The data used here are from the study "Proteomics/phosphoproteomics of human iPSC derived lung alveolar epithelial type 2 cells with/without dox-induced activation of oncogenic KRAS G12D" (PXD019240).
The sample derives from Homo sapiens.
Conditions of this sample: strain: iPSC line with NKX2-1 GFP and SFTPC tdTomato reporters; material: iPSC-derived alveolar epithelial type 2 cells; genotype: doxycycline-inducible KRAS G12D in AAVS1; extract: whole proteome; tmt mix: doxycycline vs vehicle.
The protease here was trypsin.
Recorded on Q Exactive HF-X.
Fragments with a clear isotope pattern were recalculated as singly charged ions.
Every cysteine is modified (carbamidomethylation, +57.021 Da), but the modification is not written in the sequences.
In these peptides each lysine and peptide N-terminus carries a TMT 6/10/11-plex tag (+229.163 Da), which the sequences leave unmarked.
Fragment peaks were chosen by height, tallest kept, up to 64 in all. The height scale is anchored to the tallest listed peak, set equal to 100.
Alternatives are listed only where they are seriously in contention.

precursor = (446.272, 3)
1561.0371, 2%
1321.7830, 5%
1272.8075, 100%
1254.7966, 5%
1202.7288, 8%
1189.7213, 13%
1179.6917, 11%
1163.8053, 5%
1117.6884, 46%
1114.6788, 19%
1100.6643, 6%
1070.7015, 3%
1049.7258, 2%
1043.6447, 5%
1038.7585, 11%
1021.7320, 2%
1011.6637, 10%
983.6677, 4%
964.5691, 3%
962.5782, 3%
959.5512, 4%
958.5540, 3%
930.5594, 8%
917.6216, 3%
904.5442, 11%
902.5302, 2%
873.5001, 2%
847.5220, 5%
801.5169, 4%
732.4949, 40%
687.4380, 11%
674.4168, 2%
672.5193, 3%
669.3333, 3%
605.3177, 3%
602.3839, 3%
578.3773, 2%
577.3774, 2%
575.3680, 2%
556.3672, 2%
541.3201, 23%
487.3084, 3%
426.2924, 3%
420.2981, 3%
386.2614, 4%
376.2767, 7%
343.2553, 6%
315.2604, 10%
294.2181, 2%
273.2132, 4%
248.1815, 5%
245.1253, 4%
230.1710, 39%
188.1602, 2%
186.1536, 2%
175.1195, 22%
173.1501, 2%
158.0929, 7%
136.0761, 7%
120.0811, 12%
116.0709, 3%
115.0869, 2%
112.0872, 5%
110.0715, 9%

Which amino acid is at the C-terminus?
Arginine, R.

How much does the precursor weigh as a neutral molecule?
1335.794 Da, the result of (m/z minus 1.00728) times 3.

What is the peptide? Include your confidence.
LM(ox)DIKSR
Confidence in the match: very strong, 98%

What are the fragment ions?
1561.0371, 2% [unknown]
1321.7830, 5% [unknown]
1272.8075, 100% [unknown]
1254.7966, 5% [unknown]
1202.7288, 8% [unknown]
1189.7213, 13% [unknown]
1179.6917, 11% [unknown]
1163.8053, 5% [unknown]
1117.6884, 46% [unknown]
1114.6788, 19% [unknown]
1100.6643, 6% [unknown]
1070.7015, 3% [unknown]
1049.7258, 2% [unknown]
1043.6447, 5% [unknown]
1038.7585, 11% [unknown]
1021.7320, 2% [unknown]
1011.6637, 10% [b5-CH4SO]
983.6677, 4% [unknown]
964.5691, 3% [unknown]
962.5782, 3% [unknown]
959.5512, 4% [unknown]
958.5540, 3% [unknown]
930.5594, 8% [y6-CH4SO]
917.6216, 3% [unknown]
904.5442, 11% [unknown]
902.5302, 2% [unknown]
873.5001, 2% [unknown]
847.5220, 5% [y5]
801.5169, 4% [unknown]
732.4949, 40% [y4]
687.4380, 11% [unknown]
674.4168, 2% [unknown]
672.5193, 3% [unknown]
669.3333, 3% [unknown]
605.3177, 3% [b3]
602.3839, 3% [y3-NH3]
578.3773, 2% [unknown]
577.3774, 2% [unknown]
575.3680, 2% [unknown]
556.3672, 2% [unknown]
541.3201, 23% [b3-CH4SO]
487.3084, 3% [unknown]
426.2924, 3% [b2-CH4SO]
420.2981, 3% [unknown]
386.2614, 4% [unknown]
376.2767, 7% [unknown]
343.2553, 6% [b1]
315.2604, 10% [a1]
294.2181, 2% [unknown]
273.2132, 4% [unknown]
248.1815, 5% [unknown]
245.1253, 4% [y2-NH3]
230.1710, 39% [tag ion]
188.1602, 2% [unknown]
186.1536, 2% [unknown]
175.1195, 22% [y1]
173.1501, 2% [unknown]
158.0929, 7% [y1-NH3]
136.0761, 7% [unknown]
120.0811, 12% [unknown]
116.0709, 3% [unknown]
115.0869, 2% [unknown]
112.0872, 5% [imm(R-NH3)]
110.0715, 9% [unknown]

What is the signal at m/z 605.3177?
m/z: 605.3177 | Ion: b3 | Description: the first 3 residues (LMD), charge 1+